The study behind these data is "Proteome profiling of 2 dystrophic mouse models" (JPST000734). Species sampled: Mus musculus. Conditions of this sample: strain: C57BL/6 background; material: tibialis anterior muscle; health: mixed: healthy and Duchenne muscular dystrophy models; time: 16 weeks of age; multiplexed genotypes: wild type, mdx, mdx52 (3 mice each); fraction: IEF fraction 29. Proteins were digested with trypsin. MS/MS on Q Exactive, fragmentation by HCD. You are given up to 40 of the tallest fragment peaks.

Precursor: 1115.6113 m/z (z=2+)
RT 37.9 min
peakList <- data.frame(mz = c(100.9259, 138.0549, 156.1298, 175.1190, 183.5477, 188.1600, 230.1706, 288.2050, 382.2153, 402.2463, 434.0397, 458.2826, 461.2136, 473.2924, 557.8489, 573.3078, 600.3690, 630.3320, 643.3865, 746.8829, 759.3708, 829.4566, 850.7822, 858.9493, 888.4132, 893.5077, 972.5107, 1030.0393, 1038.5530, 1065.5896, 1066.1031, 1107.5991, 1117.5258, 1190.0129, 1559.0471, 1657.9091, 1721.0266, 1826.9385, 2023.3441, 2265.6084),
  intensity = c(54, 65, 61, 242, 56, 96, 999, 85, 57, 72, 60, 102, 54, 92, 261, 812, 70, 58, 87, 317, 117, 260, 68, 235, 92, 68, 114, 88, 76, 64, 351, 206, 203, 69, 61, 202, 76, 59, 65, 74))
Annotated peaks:
  175.1190 y1
  288.2050 y2
  402.2463 y3
  643.3865 y5
  557.8489 y7(2+)
  1657.9091 y12
  829.4566 y12(2+)
  458.2826 b1
  573.3078 b2
  630.3320 b3
  759.3708 b4
  888.4132 b5
  600.3690 int(K[TMT6plex]NQ)
  230.1706 intact tag
Putative peptide: [TMT6plex]-K[Succinyl]DGEEIDK[TMT6plex]NQINIR
Confidence in the match: 90%
Other candidates: none close
Mods: a TMT 6/10/11-plex tag on the N-terminus, succinylation on K1 and a TMT 6/10/11-plex tag on K8; Formula: C89[13C]8H162N24[15N]2O33; Calculated mass: 2229.2007 Da; Share of listed intensity explained: 55%; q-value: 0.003; Protein's organism: Mus musculus